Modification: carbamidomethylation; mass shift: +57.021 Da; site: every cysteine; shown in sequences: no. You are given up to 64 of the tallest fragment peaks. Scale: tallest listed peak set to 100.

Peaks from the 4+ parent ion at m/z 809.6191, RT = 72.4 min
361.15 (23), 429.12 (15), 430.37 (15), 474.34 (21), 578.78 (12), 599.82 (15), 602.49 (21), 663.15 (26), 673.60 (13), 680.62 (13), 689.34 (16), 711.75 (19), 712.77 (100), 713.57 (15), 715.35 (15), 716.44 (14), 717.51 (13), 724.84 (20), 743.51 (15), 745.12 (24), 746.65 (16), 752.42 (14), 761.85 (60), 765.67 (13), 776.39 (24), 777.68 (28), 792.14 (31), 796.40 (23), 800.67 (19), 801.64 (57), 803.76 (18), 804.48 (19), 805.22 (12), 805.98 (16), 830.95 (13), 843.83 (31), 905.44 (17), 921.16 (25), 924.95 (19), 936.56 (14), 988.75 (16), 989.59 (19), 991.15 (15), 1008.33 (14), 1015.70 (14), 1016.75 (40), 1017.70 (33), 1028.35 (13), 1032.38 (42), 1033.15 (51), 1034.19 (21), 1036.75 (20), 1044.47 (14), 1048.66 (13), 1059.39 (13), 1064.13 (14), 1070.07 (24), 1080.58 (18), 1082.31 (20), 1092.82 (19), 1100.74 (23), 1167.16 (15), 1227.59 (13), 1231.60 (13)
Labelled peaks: y3 +VSR (361.15) | y4 +I (474.34) | y5 +Q (602.49) | y6 +S (689.34) | y7 +S (776.39) | y8 +E (905.44) | y19^2+ (1032.38) | y20^2+ +V (1082.31) | b4 (430.37) | b18^2+ (1016.75) | b20^2+ +PA (1100.74) | parent-18^4+ (805.22)
Best hit: SNDLLQNCQVSEEDGRGEPAMESSQIVSR [good, 90%]
Modifications: only the fixed ones | Theoretical neutral mass: 3234.4517 Da | Bonds covered: 11 of 28 | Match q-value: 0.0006 | Source protein: Pericentriolar material 1 protein (PCM1, Q15154) | Residues: 180-208 | Organism: Homo sapiens | Cleavage: one end was not made by the enzyme | Order not fixed by the main ion series: S1-L4, L5-Q9, S11-E18, P19-A20, V27-R29

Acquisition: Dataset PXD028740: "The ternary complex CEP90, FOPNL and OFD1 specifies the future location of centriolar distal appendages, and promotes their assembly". Derived from Homo sapiens. The digesting enzyme was trypsin. Peptides were fragmented with CID and the spectra were recorded on Orbitrap Fusion. Fragment m/z values are accurate only to about 0.5.